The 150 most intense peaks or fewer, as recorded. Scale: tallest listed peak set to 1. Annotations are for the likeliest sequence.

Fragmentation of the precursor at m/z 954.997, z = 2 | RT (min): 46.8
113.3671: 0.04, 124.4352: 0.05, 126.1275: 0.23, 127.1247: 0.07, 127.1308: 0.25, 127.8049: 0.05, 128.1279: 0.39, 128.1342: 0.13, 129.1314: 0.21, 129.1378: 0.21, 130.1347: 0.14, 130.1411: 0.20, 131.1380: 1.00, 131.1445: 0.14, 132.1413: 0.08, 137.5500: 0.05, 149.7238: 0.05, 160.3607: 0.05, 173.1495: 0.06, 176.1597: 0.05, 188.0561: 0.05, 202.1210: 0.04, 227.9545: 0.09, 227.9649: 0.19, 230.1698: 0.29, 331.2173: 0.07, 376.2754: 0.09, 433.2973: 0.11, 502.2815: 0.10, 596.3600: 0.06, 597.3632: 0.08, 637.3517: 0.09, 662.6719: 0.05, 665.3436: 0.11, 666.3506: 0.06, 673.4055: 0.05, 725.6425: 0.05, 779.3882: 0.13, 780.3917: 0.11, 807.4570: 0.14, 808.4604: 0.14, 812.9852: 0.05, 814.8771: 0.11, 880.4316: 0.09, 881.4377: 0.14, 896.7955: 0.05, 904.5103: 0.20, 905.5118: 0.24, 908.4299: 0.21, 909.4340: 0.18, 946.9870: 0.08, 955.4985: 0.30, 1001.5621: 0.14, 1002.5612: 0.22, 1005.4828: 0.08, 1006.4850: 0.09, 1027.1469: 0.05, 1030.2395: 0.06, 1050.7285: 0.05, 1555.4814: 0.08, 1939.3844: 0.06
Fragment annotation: y1 376.28; y2 433.30; y3 596.36; y5 807.46; y6 904.51; y7 1001.56; b1 331.22; b3 502.28; b4 665.34; b5 779.39; b6 908.43; b7 1005.48; a4 637.35; a6 880.43; cleaved tag 230.17; reporter 126.13; reporter 127.12; reporter 127.13; reporter 128.13; reporter 128.13; reporter 129.13; reporter 129.14; reporter 130.13; reporter 130.14; reporter 131.14; reporter 131.14; reporter 13C 132.14; b4 13C 666.35; b5 13C 780.39; y5 13C 808.46; b6 13C 909.43; b7 13C 1006.49
Peptide: [TMT6plex]-TGNYNEPPPNYGK[TMT6plex]
Conf.: 99%
Elemental formula: C80[13C]8H131N19[15N]2O26; Intensity explained: 69%; Backbone bonds with an ion: 10 of 12; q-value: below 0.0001; Source protein: RNA-binding protein cabeza (caz, Q27294); Residues: 31-43; Observed mass: 1907.979 Da; Stretches of unproven order: G2-N3, P9-N10

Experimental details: Organism(s): Drosophila melanogaster. Recorded for this sample: material: embryos; time: 18-24 h after egg laying; extract: anti-HA immunoprecipitation; mixed conditions: BRWD3-HA IP and Oregon-R control IP, 3 replicates each. The digesting enzyme was trypsin. The instrument was Orbitrap Fusion, and the fragmentation method was HCD.